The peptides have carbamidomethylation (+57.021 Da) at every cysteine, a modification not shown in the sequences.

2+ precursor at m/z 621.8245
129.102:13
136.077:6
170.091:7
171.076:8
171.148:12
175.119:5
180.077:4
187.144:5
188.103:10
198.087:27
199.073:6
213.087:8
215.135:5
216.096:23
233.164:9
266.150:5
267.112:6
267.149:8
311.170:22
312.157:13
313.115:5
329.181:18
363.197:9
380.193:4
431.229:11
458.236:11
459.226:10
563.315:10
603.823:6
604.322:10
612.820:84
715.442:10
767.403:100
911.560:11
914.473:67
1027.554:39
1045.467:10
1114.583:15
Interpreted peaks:
ion	m/z
y1 +R	175.119
y3 +TS	363.197
y5 +SL	563.315
y7 +FG	767.403
y8 +F	914.473
y9 +L	1027.554
y10 +S	1114.583
b2 +QS	216.096
b3 +L	329.181
b2-H2O	198.087
b2-NH3	199.073
b3-H2O	311.170
b3-NH3	312.157
b4-H2O	458.236
b4-NH3	459.226
a2	188.103
prec-H2O^2+	612.820
Potential peptides:
* QSLFFGSLTSR, probability 0.98
Monoisotopic mass: 1241.6404 Da | Error: -4.8 ppm | Cleavages seen: 7 of 10 | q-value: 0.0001 | Neutral mass: 1241.634 Da | Residues the ladder does not order: F5-G6, S7-L8, T9-S10

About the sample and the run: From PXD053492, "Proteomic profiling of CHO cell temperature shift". Organism(s): Cricetulus griseus. Experimental condition: strain: CHO-K1 (monoclonal antibody producing); material: cells; medium: SFM-II; treatment: temperature shift to 31 °C. Digestion of the proteins employed trypsin. These are HCD spectra acquired on Orbitrap Eclipse.